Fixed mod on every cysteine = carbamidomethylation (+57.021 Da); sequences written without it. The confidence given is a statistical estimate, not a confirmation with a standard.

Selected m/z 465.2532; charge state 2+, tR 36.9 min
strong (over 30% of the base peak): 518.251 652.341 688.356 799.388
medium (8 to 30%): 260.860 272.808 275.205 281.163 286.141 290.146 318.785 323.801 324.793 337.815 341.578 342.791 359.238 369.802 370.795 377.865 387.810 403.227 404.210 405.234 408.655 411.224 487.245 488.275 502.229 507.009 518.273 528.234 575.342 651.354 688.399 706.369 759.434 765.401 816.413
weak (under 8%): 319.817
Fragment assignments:
y2+ +DR 290.15
y3+ +L 403.23
y4+ +D 518.25
y6+ +GL 688.36
y7+ +Q 816.41
y7-NH3+ 799.39
ID: LQGLDLDR [0.99]
Modified residues: none
Formula: C39H68N12O14
Mass error: -6.4 ppm
Share of listed intensity explained: 38%
Backbone bonds with an ion: 5 of 7
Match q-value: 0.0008
Precursor neutral mass: 928.492 Da
Residues the ladder does not order: G3-L4, D7-R8

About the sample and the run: Sampled organism(s): Bos taurus. Proteins were cut into peptides with trypsin. Instrument used: timsTOF.